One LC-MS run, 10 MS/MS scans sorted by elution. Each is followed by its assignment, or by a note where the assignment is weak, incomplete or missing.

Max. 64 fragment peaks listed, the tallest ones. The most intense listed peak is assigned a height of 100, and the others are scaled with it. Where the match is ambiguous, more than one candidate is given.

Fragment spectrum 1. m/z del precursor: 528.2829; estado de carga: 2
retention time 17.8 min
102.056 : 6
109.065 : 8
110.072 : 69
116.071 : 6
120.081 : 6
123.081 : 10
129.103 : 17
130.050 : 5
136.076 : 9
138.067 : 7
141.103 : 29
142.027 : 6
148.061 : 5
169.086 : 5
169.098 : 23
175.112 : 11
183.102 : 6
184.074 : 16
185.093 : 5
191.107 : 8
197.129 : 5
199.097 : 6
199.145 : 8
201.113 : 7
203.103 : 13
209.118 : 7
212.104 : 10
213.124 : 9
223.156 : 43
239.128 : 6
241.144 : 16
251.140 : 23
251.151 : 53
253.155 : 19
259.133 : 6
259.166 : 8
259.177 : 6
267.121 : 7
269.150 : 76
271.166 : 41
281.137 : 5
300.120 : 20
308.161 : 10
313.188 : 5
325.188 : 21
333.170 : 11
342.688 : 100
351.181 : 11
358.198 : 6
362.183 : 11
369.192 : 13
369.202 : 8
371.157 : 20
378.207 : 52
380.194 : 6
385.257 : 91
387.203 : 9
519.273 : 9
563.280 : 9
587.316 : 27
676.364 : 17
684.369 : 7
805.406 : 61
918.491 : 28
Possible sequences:
1) HLEITTERG (90%)
Modifications: none
Peak annotations: 110.072: imm H; 805.406: y7; 251.151: b2; 223.156: a2; 918.491: y8; 676.364: y6; 369.192: internal TER-H2O; 362.183: b3-H2O; 563.280: y5; 387.203: internal TER; 519.273: parent-H2O(2+); 102.056: imm E; 380.194: b3

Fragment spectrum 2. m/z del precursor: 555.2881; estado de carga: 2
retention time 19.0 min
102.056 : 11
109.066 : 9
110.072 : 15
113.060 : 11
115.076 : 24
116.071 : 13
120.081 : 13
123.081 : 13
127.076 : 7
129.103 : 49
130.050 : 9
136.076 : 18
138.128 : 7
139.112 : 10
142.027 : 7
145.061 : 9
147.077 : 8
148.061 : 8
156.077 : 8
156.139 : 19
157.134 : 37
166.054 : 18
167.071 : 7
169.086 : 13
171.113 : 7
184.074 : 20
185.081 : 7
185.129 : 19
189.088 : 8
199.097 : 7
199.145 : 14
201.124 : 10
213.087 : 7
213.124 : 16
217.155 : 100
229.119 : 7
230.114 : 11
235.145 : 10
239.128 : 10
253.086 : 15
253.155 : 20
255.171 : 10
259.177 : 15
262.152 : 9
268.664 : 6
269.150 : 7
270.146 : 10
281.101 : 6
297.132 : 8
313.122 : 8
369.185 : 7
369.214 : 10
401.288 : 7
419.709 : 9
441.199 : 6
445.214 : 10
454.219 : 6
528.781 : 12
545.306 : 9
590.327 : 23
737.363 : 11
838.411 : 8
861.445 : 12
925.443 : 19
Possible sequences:
1) ALSTM[Oxidation]GSAISR (90%)
Modifications: oxidation on M5
Peak annotations: 157.134: a2; 590.327: y6; 185.129: b2; 925.443: y9; 861.445: y9-CH4SO; 737.363: y7; 419.709: y8(2+); 262.152: y2; 838.411: y8; 369.185: y7(2+); 454.219: y9-H2O(2+)

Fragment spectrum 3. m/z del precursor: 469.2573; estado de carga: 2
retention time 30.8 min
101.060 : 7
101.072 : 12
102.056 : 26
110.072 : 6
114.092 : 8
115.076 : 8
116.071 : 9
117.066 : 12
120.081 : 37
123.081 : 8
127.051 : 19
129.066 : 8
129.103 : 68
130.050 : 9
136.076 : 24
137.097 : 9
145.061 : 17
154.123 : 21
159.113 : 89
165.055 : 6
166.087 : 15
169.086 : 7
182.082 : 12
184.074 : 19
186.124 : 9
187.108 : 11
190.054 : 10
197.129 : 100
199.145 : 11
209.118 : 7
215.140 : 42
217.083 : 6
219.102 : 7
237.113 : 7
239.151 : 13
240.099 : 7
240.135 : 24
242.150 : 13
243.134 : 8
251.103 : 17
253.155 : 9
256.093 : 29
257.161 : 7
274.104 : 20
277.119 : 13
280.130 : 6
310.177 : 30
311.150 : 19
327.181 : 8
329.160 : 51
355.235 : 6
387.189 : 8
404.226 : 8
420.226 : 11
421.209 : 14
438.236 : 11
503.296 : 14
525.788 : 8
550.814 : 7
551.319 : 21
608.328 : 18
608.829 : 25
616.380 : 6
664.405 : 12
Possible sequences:
1) GSELIQKY (99%)
Modifications: none
Peak annotations: 310.177: y2; 256.093: b3-H2O; 102.056: imm E; 136.076: imm Y; 551.319: y4; 274.104: b3; 127.051: b2-H2O; 145.061: b2; 421.209: y3-NH3; 117.066: a2; 182.082: y1; 664.405: y5; 101.072: imm Q; 438.236: y3; 420.226: y3-H2O; 387.189: b4; 355.235: internal LIQ

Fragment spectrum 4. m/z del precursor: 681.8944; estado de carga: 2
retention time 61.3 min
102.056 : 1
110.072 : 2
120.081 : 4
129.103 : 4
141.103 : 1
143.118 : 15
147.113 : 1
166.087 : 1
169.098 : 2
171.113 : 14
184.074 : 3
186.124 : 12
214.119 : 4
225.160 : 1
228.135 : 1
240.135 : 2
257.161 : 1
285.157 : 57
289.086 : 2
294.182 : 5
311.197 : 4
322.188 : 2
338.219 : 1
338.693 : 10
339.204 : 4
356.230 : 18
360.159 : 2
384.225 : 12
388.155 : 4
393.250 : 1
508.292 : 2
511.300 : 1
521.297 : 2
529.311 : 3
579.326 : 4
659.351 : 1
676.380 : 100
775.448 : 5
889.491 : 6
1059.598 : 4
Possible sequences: unknown

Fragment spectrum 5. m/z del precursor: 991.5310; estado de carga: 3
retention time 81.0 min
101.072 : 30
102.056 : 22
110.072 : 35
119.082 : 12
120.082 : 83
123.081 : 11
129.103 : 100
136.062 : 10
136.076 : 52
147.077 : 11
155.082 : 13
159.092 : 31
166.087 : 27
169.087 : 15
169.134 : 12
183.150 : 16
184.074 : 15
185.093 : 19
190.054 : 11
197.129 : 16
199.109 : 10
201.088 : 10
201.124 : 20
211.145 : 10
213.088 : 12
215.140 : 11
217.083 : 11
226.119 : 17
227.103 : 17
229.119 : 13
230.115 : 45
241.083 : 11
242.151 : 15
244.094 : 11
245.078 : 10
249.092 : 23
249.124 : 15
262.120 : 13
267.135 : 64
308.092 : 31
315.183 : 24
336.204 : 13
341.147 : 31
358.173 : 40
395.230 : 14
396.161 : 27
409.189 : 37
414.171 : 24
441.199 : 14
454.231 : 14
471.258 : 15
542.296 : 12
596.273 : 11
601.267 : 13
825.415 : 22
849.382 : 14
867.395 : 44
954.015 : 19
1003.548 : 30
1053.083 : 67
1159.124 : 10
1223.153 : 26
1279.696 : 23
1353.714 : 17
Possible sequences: none found

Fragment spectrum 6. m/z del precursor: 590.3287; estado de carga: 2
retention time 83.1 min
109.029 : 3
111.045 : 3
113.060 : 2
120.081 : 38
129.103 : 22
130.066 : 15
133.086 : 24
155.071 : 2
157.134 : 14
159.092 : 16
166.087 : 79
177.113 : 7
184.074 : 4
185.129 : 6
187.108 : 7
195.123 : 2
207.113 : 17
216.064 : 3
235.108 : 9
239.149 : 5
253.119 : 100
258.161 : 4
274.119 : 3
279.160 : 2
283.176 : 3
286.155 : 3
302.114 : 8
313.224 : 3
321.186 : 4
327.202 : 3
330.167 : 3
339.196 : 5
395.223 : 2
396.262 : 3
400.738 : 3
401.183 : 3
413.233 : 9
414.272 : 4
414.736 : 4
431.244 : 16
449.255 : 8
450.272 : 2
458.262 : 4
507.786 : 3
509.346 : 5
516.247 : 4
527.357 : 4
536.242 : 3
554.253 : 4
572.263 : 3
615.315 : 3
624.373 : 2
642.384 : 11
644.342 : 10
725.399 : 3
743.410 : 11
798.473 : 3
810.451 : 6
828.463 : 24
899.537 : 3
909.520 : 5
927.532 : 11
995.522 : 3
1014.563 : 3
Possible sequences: none found

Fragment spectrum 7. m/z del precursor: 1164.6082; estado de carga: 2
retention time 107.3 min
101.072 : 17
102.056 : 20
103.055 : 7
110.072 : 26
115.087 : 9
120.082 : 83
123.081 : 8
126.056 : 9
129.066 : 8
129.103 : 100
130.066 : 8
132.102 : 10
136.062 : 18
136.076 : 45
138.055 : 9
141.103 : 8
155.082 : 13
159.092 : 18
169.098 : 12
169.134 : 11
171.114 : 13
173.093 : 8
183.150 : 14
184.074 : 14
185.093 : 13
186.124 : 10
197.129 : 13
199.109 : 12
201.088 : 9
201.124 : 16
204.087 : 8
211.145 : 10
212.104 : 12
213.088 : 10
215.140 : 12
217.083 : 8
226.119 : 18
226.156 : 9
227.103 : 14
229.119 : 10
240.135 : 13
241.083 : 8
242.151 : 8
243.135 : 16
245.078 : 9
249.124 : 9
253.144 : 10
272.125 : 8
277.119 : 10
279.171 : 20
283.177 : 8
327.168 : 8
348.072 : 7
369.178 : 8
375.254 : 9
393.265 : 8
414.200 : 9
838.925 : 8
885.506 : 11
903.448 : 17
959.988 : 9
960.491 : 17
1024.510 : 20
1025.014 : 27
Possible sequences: unknown

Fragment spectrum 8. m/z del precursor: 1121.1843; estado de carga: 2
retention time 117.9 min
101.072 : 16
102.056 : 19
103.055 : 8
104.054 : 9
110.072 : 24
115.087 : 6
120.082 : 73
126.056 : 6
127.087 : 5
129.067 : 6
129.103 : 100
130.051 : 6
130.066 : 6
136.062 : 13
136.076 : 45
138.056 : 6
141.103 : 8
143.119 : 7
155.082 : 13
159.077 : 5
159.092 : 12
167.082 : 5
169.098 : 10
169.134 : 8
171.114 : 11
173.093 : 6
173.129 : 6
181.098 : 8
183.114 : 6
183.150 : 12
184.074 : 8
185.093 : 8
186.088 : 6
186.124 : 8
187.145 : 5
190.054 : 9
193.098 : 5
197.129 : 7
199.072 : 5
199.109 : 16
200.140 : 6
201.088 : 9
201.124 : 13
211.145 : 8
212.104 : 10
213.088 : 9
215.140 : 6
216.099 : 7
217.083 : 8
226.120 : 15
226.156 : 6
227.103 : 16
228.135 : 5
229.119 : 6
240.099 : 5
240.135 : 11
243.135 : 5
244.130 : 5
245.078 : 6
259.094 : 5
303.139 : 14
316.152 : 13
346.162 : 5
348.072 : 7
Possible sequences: unassigned

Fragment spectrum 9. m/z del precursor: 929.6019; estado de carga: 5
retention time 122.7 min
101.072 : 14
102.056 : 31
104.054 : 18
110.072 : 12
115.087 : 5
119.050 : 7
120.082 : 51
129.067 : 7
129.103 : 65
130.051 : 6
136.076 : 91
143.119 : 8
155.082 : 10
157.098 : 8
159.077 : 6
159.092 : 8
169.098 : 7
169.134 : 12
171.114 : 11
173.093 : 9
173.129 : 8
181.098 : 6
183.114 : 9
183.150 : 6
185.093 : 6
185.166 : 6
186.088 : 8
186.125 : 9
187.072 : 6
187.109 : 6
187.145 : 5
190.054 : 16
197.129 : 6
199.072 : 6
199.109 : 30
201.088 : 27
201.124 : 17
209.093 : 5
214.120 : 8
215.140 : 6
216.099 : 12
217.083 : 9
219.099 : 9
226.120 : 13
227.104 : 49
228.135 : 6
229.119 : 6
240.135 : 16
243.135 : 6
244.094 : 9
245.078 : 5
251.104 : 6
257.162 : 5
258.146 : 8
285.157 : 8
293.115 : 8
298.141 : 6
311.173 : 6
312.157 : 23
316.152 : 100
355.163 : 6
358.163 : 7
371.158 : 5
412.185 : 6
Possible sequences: not identified

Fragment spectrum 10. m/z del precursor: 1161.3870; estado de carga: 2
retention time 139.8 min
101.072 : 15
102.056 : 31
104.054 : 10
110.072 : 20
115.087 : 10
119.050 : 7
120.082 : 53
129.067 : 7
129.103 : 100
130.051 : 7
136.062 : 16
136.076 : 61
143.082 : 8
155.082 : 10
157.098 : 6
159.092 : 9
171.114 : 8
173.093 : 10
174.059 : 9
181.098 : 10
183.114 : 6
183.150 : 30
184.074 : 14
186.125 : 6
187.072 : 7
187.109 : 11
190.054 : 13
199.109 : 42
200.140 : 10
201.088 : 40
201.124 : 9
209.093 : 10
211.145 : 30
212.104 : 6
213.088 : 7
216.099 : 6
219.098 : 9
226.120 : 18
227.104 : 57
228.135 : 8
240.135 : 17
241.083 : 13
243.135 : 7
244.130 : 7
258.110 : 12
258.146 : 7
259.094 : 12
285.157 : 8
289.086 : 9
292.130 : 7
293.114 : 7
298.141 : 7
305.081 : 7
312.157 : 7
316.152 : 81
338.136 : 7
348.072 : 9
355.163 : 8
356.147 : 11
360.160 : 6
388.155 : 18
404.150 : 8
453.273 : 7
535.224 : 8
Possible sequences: unidentified

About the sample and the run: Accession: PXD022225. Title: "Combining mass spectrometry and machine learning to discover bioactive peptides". Sample: Mus musculus. Peptidome map of seven metabolically active mouse tissues (liver, muscle, ileum, brain, pancreas, epididymal and subcutaneous fat) from four diabetes-research mouse groups: leptin receptor-deficient db/db versus db/+ on C57BL/KS, and C57BL/6J on low-fat versus high-fat diet, with 12 animals per group. The data were used to train a machine learning model that ranks candidate bioactive peptides, some of which were then tested for function. Heat-stabilized tissue extracted with 0.5% acetic acid or 6 M urea, 10 kDa MWCO filtration, C8 StageTips, no reduction/alkylation; nano-LC C18 160 min gradient on Q Exactive/QE HF, top6 HCD DDA. Experimental condition: material: brain; strain: C57BL/KS; genotype: Lepr db/+; health: lean control; time: age 15 weeks. Note that the peptides were measured with no protease digestion. Fragmentation type: HCD.